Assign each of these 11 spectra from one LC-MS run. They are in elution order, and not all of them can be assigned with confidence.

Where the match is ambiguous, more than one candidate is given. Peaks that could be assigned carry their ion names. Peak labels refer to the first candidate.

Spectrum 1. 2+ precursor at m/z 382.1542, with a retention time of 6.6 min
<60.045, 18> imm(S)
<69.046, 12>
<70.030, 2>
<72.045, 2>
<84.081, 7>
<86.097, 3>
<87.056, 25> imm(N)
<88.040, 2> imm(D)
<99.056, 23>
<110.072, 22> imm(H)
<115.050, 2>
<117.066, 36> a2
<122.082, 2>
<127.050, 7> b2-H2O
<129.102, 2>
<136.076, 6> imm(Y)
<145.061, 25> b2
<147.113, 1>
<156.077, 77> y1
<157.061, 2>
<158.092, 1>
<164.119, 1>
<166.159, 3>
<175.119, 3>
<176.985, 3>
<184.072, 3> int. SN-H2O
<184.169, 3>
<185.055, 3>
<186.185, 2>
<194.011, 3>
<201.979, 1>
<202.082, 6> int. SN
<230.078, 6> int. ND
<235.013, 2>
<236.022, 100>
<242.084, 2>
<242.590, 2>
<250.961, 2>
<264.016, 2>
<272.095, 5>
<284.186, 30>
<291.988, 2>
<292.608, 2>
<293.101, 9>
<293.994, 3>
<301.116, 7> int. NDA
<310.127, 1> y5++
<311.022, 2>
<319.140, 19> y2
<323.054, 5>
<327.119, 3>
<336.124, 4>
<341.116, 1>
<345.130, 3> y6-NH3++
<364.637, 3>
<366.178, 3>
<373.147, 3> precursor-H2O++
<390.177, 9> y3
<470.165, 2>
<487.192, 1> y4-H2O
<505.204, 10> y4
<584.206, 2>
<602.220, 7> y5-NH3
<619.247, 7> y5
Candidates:
#1 GSNDAYH (98%)
Precursor error: +0.7 ppm
Intensity explained: 53%

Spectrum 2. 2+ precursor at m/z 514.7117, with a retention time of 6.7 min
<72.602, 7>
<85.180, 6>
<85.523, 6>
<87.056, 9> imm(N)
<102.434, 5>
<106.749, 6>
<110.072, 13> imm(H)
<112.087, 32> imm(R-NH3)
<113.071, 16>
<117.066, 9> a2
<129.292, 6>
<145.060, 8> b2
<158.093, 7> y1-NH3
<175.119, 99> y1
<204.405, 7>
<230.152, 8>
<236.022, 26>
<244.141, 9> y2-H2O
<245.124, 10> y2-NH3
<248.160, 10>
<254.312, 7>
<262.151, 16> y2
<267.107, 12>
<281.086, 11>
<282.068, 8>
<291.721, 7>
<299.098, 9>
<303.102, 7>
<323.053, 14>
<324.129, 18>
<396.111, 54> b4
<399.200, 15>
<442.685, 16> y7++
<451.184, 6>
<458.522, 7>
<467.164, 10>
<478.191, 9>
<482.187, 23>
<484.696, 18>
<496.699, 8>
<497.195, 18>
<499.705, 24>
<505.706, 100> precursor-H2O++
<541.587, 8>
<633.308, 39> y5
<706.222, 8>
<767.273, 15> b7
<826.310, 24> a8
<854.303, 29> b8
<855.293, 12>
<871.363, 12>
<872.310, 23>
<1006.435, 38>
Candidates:
#1 GSNDAYHSR and a sodium ion in place of a proton (+21.982 Da), position not fixed by the fragments (90%)

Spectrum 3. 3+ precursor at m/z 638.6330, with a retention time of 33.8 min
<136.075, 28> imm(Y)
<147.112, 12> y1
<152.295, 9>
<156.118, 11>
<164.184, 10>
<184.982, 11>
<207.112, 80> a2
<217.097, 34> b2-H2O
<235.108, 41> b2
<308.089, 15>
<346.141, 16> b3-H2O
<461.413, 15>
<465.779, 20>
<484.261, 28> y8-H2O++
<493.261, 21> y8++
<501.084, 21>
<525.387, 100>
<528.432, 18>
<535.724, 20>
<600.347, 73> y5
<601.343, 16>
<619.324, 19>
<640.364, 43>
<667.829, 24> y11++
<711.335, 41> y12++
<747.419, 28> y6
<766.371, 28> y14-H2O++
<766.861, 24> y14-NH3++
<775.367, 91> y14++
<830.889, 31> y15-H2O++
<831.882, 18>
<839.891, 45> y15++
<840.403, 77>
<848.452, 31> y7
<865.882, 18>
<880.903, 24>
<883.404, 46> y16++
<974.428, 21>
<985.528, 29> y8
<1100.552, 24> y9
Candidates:
#1 FSEGASYADHTFPAERK picked at isotope +1 (99%)
Intensity explained: 62%

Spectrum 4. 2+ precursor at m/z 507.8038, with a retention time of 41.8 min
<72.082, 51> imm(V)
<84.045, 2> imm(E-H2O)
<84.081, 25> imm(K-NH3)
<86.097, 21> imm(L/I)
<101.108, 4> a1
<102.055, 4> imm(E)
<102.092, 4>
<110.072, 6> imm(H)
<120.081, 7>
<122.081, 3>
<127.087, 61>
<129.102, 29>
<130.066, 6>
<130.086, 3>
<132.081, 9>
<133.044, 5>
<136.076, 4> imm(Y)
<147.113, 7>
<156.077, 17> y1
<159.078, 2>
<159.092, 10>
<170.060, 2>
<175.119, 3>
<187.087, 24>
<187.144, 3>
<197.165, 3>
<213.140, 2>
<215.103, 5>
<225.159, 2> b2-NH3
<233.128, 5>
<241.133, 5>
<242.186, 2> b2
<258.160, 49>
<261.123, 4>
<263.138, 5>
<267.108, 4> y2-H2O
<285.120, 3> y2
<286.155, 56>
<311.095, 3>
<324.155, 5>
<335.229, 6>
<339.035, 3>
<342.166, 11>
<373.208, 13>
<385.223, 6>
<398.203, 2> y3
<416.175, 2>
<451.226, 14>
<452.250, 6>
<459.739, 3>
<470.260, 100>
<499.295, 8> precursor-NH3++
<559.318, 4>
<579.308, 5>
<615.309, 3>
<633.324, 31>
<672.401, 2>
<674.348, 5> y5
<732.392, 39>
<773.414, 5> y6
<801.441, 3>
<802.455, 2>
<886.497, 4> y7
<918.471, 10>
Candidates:
#1 KLVLYLEH (85%)
Precursor error: +2.0 ppm
Intensity explained: 22%

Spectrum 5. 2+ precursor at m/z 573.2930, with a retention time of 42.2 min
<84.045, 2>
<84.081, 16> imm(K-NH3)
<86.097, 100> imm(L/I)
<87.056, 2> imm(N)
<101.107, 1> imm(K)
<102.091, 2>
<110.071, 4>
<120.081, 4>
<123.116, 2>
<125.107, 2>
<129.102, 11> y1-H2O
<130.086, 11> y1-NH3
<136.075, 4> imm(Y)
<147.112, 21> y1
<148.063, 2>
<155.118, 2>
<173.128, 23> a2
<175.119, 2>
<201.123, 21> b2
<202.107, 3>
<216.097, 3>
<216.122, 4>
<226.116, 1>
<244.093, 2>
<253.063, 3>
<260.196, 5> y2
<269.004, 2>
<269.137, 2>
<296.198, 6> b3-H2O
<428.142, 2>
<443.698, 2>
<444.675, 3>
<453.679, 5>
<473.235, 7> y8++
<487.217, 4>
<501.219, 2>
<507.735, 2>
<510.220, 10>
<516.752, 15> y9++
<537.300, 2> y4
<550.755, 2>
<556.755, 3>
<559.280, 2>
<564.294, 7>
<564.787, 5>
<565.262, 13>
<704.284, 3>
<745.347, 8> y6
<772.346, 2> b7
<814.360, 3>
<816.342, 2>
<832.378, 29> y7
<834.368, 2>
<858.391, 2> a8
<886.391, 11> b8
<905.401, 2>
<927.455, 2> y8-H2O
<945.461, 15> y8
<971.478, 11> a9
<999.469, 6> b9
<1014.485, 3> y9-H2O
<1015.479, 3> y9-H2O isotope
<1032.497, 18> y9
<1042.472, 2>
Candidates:
#1 LSISGEYNLK and a sodium ion in place of a proton (+21.982 Da), position not fixed by the fragments (90%)

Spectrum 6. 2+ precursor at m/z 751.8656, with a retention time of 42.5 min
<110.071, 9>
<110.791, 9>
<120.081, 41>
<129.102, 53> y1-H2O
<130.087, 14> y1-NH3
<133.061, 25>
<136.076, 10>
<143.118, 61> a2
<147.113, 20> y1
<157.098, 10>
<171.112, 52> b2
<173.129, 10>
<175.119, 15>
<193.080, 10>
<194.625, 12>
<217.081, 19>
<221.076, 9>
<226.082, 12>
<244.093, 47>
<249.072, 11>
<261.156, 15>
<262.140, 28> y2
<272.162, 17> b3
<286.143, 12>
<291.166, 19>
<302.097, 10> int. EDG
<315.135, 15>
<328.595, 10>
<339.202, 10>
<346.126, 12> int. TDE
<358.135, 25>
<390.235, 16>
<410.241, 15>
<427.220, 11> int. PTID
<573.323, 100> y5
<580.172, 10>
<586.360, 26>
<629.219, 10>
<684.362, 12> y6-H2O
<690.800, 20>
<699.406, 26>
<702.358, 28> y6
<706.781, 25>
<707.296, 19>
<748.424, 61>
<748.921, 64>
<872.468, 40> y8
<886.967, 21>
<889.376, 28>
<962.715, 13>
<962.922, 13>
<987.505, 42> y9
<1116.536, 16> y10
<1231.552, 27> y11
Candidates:
#1 GLTDEDGLEPTIDK (99%)
Precursor error: +1.2 ppm
Intensity explained: 43%

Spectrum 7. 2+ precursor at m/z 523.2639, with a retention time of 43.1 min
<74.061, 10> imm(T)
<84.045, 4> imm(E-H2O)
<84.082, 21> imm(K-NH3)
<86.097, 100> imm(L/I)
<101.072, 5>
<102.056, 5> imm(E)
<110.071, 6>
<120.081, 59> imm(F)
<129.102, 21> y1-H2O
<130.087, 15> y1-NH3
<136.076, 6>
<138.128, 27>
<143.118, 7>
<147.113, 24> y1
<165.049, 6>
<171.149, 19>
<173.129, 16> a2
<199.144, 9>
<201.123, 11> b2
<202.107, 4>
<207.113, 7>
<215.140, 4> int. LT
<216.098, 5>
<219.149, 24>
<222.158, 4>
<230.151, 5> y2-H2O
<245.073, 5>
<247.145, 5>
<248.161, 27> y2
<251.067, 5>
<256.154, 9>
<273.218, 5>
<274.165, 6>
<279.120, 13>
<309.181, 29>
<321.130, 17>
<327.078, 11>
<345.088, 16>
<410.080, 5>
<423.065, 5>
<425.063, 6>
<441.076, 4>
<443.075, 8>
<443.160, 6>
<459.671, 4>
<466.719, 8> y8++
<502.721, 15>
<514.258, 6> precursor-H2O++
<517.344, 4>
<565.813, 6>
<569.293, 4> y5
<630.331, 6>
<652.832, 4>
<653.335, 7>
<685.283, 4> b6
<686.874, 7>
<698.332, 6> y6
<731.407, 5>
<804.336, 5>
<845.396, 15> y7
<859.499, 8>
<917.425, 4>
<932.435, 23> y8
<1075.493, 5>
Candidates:
#1 LSFEGELTK with a sodium ion in place of a proton (+21.982 Da); the site is not settled (90%)

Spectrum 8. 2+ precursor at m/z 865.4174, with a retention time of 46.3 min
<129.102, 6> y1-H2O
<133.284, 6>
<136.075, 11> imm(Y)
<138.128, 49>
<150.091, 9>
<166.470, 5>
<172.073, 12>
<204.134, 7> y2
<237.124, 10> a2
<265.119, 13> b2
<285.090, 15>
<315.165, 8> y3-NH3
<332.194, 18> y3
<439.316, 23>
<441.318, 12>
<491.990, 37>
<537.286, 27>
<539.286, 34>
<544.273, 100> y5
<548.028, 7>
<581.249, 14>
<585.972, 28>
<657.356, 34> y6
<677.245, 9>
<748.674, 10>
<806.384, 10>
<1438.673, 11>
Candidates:
#1 YTGNASAM(+15.99)FILPDQGK picked at isotope +1 (90%)
Intensity explained: 39%

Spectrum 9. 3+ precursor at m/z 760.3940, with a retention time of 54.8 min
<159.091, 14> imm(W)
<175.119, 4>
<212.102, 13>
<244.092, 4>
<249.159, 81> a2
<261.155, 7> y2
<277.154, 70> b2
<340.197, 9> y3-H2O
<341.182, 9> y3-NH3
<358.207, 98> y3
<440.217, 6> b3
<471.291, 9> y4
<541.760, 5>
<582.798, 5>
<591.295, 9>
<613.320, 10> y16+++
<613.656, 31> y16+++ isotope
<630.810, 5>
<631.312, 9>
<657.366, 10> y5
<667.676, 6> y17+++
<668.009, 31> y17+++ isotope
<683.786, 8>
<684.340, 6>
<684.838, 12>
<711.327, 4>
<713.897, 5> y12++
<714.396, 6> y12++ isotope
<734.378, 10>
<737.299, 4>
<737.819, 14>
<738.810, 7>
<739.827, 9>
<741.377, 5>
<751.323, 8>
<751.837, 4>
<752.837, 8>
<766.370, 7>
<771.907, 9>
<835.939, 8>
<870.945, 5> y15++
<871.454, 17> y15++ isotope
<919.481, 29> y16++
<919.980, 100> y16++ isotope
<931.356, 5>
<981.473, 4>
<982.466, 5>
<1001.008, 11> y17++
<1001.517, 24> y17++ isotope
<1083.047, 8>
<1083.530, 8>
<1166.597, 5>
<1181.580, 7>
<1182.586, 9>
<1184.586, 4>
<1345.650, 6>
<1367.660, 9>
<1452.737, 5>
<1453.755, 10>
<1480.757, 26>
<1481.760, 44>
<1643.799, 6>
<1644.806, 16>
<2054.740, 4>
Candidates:
#1 LYYPAQDQGRLDTVWIPNK picked at isotope +2 (65%)
#2 LYYPAQDQ(+0.98)GRLDTVWIPNK picked at isotope +1 (15%)
#3 LYYPAQ(+0.98)DQGRLDTVWIPNK picked at isotope +1 (5%)
The 1 Da shift has two readings: isotope or deamidation.

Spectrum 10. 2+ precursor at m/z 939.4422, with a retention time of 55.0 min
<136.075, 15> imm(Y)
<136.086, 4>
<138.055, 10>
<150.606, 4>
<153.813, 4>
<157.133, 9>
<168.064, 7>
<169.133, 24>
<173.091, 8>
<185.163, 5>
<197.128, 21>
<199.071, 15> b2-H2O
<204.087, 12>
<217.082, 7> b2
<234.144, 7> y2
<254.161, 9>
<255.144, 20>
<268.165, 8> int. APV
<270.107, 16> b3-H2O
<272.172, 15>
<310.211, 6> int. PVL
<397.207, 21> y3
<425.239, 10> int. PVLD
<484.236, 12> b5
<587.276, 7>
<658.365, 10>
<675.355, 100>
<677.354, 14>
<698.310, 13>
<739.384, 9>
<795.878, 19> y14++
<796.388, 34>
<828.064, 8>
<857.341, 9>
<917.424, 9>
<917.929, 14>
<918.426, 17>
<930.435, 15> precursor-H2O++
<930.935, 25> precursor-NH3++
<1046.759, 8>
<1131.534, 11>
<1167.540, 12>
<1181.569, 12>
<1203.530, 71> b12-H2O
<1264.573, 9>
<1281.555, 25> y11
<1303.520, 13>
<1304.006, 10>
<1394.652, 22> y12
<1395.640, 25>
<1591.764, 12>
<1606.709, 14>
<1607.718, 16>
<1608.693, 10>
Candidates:
#1 DTAPVLDSDGSYFIYSK (90%)
Precursor error: -1.7 ppm
Intensity explained: 35%

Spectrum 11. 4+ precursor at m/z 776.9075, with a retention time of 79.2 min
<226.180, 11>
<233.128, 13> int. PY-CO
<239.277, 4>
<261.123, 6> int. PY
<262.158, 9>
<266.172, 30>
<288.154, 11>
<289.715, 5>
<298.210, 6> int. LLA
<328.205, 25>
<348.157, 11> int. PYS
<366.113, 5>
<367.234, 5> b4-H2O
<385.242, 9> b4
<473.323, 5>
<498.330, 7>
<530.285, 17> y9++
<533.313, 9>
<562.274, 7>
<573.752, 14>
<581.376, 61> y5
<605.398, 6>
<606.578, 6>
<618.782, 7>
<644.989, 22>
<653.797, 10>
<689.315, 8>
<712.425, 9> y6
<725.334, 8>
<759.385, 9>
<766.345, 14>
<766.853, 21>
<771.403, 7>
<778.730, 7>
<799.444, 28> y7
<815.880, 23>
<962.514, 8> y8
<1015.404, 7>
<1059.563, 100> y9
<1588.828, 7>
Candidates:
#1 AVLTM(+15.99)DETGTEAAAATVLLAVPYSMPPIVR picked at isotope +1 (60%)

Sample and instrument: This one is from Mus musculus. Mice with colitis induced by dextran sodium sulfate were compared with control mice to test how peripheral intestinal inflammation changes cerebrospinal fluid protein composition. Label-free proteomics was run on single-animal CSF samples. CSF (20 µL) enriched with PreOmics ENRICH-iST kit, trypsin digestion, desalting; EASY-nLC 1000 C18 column, 100 min gradient, Q Exactive data-dependent acquisition, label-free. Sample details: material: cerebrospinal fluid; extract: ENRICH-iST bead enrichment. For digestion, trypsin was used. Source instrument: Q Exactive.